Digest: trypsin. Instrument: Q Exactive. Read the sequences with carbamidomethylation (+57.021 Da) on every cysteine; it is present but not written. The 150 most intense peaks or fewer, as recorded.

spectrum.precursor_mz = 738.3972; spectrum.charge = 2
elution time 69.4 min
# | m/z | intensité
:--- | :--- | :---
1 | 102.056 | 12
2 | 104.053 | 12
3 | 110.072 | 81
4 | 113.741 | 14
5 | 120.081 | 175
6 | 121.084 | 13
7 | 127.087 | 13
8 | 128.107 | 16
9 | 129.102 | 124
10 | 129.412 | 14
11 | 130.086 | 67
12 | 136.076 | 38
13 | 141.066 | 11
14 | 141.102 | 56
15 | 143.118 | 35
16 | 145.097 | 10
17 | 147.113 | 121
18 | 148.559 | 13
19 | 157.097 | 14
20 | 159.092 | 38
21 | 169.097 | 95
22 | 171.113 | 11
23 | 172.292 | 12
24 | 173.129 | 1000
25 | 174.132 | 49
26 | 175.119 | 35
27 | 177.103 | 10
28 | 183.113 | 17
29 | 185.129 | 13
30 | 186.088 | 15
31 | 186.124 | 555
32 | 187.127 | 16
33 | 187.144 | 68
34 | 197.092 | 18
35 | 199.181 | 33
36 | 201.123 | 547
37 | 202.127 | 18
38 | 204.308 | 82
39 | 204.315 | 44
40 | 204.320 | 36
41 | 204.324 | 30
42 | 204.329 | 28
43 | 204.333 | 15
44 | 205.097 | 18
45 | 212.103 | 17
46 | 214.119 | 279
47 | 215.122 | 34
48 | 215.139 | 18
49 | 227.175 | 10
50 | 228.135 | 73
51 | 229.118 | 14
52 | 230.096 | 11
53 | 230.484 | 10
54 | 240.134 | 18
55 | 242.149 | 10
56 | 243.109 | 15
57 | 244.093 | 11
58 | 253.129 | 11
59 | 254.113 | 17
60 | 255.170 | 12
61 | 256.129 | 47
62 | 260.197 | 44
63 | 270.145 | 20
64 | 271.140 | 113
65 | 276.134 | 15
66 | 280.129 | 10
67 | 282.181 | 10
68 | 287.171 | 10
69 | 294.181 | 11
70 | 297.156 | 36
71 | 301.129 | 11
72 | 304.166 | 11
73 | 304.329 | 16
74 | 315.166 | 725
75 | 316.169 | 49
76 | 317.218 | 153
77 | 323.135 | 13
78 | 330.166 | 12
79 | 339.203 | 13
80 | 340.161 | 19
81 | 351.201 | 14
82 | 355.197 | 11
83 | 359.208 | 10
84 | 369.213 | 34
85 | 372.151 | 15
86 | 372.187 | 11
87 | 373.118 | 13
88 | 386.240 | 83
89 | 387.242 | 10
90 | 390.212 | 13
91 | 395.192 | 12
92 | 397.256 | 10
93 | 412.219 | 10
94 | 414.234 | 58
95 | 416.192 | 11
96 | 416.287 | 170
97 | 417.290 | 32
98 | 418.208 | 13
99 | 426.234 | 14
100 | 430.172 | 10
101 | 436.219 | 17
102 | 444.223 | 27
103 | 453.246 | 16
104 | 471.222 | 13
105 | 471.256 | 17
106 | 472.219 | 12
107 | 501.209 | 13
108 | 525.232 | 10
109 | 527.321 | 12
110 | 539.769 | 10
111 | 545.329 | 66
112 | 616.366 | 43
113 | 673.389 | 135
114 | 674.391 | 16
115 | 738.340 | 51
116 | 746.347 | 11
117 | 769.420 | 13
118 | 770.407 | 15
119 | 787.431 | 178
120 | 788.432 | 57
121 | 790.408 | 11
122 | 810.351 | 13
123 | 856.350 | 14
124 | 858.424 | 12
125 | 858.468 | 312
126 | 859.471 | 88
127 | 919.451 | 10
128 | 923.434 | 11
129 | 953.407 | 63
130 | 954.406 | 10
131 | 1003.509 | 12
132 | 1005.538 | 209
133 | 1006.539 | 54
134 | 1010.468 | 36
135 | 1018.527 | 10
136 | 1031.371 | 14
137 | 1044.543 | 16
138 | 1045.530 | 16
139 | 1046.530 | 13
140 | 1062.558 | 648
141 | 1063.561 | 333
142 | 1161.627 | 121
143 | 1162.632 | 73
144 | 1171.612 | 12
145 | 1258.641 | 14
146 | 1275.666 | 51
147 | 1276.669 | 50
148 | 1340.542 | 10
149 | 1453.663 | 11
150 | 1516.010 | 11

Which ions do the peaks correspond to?
102.056: imm(E)
120.081: imm(F)
121.084: imm(F)+i
129.102: y1-H2O
130.086: y1-NH3
143.118: int GL-CO
147.113: y1
157.097: int VG
171.113: int GL
173.129: a2
174.132: a2+i
177.103: int GF-CO
183.113: b2-H2O
186.088: int AN
186.124: int NV-CO
187.127: int NV-CO+i
201.123: b2
202.127: b2+i
205.097: int GF
214.119: int NV
215.122: int NV+i
228.135: int IN
229.118: int EV
243.109: int ANG
260.197: y2
271.140: int NVG
276.134: int GFA
287.171: a3
297.156: b3-H2O
304.166: int VGF
315.166: b3
316.169: b3+i
317.218: y3
372.151: int NGAE
386.240: a4
387.242: a4+i
414.234: b4
416.287: y4
417.290: y4+i
418.208: int NVGF
453.246: b5-H2O
471.256: b5
527.321: y5-H2O
545.329: y5
616.366: y6
673.389: y7
674.391: y7+i
769.420: y8-H2O
770.407: y8-NH3
787.431: y8
788.432: y8+i
858.468: y9
859.471: y9+i
1005.538: y10
1006.539: y10+i
1044.543: y11-H2O
1045.530: y11-NH3
1046.530: y11-NH3+i
1062.558: y11
1063.561: y11+i
1161.627: y12
1162.632: y12+i
1258.641: y13-NH3
1275.666: y13
1276.669: y13+i

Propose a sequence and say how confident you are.
SINVGFANGAEVGLK
How sure: 99%

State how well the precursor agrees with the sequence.
m/z calculated: 738.3963. Resulting error: +1.3 ppm.

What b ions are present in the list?
b2, b3, b4 and b5.

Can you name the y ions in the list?
y1, y2, y3, y4, y5, y6, y7, y8, y9, y10, y11, y12 and y13.

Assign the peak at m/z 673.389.
Ion y7 is the peak at m/z 673.389: the last 7 residues (GAEVGLK), charge 1+.